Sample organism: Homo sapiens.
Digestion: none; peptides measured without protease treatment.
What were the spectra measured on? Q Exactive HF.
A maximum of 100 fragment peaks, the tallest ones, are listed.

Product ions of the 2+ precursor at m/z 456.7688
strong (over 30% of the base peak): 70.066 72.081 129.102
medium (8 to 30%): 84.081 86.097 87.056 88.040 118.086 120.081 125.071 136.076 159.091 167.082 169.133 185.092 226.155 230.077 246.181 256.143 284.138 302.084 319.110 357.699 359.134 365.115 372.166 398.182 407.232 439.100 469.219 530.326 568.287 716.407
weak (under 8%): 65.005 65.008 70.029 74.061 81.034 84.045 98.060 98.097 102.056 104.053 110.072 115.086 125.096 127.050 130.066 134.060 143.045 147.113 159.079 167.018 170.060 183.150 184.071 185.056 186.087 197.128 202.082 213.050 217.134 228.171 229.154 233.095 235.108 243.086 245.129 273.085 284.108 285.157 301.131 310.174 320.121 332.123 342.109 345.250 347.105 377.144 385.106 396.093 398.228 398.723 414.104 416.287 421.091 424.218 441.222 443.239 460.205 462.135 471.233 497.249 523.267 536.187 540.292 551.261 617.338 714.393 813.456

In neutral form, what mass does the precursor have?
Evaluating 2 × (m/z − 1.00728) gives 911.523 Da.

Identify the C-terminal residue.
V (valine).

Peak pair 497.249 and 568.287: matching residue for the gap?
The separation is 71.038, consistent with alanine (A) at residue mass 71.037.

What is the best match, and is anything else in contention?
VPWNAVKV
Confidence: 0.99
Other contenders: none in contention

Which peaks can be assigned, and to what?
70.066 imm. P, 72.081 imm. V, 84.081 imm. K-NH3, 87.056 imm. N, 118.086 y(1)+, 159.091 imm. W, 169.133 a(2)+, 197.128 b(2)+, 228.171 y(2)-H2O+, 229.154 y(2)-NH3+, 246.181 y(2)+, 285.157 internal NAV, 345.250 y(3)+, 372.166 internal WNA, 398.182 internal PWN, 398.228 b(7)++, 398.723 y(7)-NH3++, 407.232 y(7)++, 416.287 y(4)+, 469.219 internal PWNA, 471.233 internal WNAV, 497.249 b(4)+, 530.326 y(5)+, 540.292 a(5)+, 551.261 b(5)-NH3+, 568.287 b(5)+, 716.407 y(6)+, 813.456 y(7)+

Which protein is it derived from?
Cell cycle and apoptosis regulator protein 2 (CCAR2, Q8N163), residues 106 to 113.

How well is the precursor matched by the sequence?
That is an error of +0.2 ppm, since the calculated m/z is 456.7687.